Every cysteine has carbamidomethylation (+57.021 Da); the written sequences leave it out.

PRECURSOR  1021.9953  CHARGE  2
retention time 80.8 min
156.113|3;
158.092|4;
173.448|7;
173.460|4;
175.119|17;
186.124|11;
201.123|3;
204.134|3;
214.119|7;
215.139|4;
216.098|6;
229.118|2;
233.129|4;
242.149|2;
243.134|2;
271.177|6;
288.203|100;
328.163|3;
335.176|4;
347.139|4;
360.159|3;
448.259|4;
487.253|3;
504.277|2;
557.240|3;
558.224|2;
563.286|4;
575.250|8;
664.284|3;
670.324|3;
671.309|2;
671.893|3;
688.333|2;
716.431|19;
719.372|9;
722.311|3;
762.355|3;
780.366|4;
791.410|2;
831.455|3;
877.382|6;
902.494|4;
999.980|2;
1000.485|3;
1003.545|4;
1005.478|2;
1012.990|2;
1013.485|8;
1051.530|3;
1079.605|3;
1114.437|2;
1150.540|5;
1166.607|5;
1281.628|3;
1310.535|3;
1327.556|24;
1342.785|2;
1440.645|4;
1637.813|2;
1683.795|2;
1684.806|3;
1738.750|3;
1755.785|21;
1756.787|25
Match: NVNYDRDYTADIVTDIR, probability 99%
Mods: none; Molecular formula: C87H135N25O32; Monoisotopic mass: 2041.9705 Da; Precursor mass error: +2.7 ppm; Matched intensity: 72%; Cleavages seen: 13 of 16; Source protein: Proline--tRNA ligase (proS, Q8RIE2); Protein positions: 369-385; Species: Fusobacterium nucleatum; Precursor neutral mass: 2041.976 Da; Order taken from the database: N1-V2, Y4-D5, T14-D15
Fragment matches:
| m/z | ion |
|---|---|
| 158.09 | y1-NH3 |
| 175.12 | y1 |
| 186.12 | a2 |
| 201.12 | internal-VT |
| 214.12 | b2 |
| 229.12 | internal-DI |
| 271.18 | y2-NH3 |
| 288.20 | y2 |
| 328.16 | b3 |
| 487.25 | y4-NH3 |
| 504.28 | y4 |
| 664.28 | b11++ |
| 716.43 | y6 |
| 719.37 | y12++ |
| 762.36 | b6 |
| 831.46 | y7 |
| 877.38 | b7 |
| 902.49 | y8 |
| 1003.55 | y9 |
| 1012.99 | precursor-H2O++ |
| 1013.49 | precursor-NH3++ |
| 1166.61 | y10 |
| 1281.63 | y11 |
| 1310.54 | b11-NH3 |
| 1327.56 | b11 |
| 1440.65 | b12 |
| 1738.75 | b15-NH3 |
| 1755.79 | b15 |
| 1756.79 | b15 iso1 |

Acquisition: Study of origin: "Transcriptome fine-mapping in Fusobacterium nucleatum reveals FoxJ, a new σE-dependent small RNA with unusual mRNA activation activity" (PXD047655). The sample was obtained from Fusobacterium nucleatum subsp. nucleatum ATCC 23726. Experimental condition: strain: ATCC 23726; material: cells; genome: NZ_CP028109.1. Proteins were digested with trypsin. Instrument: Orbitrap Fusion; fragmentation: HCD.